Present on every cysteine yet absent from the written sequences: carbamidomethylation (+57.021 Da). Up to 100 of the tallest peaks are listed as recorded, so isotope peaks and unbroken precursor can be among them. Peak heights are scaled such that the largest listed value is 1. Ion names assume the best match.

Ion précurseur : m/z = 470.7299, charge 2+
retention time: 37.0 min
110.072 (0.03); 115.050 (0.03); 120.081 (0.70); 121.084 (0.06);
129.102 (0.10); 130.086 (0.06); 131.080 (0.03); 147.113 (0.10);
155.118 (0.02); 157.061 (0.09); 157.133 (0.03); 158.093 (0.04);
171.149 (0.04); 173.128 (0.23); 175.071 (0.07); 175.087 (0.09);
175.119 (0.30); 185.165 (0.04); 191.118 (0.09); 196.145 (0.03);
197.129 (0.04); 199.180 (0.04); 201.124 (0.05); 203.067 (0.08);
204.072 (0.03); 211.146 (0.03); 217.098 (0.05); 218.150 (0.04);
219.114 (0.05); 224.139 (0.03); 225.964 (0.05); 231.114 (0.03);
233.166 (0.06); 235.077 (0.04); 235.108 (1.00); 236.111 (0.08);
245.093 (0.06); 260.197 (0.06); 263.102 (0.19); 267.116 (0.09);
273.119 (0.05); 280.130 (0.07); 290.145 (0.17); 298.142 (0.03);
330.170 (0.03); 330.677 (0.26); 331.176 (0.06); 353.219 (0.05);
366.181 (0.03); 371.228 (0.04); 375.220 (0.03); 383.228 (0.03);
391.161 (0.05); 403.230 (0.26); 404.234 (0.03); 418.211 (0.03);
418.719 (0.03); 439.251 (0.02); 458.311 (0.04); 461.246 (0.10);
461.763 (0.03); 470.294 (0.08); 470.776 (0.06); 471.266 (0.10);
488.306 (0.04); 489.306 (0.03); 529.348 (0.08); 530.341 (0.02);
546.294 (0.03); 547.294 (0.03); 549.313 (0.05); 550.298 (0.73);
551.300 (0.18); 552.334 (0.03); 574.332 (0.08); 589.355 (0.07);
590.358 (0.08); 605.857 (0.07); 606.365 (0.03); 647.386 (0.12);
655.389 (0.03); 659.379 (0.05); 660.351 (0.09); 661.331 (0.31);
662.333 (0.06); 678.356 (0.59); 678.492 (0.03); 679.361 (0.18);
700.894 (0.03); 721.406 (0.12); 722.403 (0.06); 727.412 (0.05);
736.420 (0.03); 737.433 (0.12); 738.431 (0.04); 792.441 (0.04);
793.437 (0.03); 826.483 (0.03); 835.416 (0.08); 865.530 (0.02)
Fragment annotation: 120.081 immonium F; 121.084 immonium F M+1; 158.093 y1-NH3; 175.119 y1; 235.108 a2; 236.111 a2 M+1; 245.093 b2-H2O; 263.102 b2; 273.119 y2-NH3; 290.145 y2; 330.677 y5-H2O^2; 331.176 y5-H2O^2 M+1; 391.161 b3; 403.230 y3; 404.234 y3 M+1; 550.298 y4; 551.300 y4 M+1; 660.351 y5-H2O; 661.331 y5-NH3; 662.333 y5-NH3 M+1; 678.356 y5; 679.361 y5 M+1
Sequence: DFQFIDR
Certainty: firm
PTMs: none | Formula: C43H61N11O13 | Theoretical neutral mass: 939.4450 Da | Intensity explained: 57% | Residues whose order the peaks leave open: D1-F2

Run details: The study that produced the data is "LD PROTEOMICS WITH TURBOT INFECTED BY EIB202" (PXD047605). Sample organism: Scophthalmus maximus. The sample: material: liver lipid droplets; time: 48 hours post-injection; treatment: PBS injection (control). Digest: trypsin. The peptide ions were fragmented by HCD; the mass spectrometer was Q Exactive HF.